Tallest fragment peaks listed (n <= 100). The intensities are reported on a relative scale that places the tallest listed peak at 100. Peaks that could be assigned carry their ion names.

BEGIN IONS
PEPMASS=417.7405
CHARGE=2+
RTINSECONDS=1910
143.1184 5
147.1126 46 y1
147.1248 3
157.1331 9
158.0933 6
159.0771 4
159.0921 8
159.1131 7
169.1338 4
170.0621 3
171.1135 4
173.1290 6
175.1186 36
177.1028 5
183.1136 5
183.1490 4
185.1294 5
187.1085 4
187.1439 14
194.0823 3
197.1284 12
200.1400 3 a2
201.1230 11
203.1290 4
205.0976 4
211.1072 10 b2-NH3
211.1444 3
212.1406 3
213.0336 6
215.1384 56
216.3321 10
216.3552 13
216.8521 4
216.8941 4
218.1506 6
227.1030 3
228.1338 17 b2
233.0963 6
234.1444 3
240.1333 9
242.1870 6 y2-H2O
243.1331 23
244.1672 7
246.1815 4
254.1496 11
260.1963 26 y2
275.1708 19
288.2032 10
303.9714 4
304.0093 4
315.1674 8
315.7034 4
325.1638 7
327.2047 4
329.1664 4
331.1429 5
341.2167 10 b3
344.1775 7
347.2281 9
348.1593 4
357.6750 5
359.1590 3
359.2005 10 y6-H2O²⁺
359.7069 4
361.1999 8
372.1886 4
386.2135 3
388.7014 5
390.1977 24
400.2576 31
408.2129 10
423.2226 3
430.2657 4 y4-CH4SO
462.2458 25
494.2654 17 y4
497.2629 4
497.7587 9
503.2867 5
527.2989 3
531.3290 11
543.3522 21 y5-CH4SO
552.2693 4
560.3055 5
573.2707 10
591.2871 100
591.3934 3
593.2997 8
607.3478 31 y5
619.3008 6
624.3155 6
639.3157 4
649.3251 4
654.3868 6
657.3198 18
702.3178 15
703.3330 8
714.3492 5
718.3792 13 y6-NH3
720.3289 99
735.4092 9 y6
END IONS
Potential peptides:
  VQISM[Oxidation]IK (confidence 99%)
Explained intensity: 20%
Measured neutral mass: 833.466 Da

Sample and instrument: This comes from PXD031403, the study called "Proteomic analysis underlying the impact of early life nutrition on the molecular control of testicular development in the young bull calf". In terms of species, the sample is from Bos taurus. Recorded for this sample: material: testes parenchyma. Digest: trypsin. Setup: Q Exactive, HCD.